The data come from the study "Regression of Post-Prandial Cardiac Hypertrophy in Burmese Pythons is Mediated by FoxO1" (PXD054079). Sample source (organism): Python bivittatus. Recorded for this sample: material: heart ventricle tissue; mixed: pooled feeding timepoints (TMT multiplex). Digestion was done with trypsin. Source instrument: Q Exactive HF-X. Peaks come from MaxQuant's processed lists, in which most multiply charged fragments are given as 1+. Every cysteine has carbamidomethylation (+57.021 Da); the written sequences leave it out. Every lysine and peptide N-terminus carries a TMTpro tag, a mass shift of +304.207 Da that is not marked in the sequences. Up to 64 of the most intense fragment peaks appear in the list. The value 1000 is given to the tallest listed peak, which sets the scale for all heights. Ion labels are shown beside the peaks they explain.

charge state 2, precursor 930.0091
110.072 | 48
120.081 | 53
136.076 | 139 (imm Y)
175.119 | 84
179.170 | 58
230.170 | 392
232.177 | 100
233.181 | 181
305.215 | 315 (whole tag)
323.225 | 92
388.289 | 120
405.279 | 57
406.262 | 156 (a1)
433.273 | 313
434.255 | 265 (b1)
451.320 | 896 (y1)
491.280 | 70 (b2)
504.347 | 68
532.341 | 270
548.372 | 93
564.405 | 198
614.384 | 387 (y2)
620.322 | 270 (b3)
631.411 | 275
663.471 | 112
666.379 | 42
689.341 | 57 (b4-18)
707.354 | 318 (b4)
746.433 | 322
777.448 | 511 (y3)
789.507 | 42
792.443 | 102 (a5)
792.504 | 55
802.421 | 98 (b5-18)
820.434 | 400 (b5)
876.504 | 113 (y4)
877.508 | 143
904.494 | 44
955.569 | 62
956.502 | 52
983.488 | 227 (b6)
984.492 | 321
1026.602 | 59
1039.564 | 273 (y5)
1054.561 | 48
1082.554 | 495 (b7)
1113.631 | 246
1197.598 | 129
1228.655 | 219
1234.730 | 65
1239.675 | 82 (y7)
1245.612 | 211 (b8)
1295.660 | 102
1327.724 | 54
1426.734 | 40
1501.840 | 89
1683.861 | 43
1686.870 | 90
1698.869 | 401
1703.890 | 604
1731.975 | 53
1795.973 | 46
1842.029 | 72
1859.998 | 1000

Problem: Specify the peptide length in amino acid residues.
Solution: Its length is 10 residues.

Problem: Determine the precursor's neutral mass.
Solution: That works out to 1858.004 Da: (m/z − 1.00728) × 2.

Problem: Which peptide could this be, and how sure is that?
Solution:
1. EGESIYVYYK	0.99

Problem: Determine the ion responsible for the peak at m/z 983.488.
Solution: You are looking at b6 at m/z 983.488, which corresponds to the first 6 residues (EGESIY), charge 1+.

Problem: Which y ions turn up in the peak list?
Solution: y1, y2, y3, y4, y5 and y7.

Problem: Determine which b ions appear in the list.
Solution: b1, b2, b3, b4, b5, b6, b7 and b8.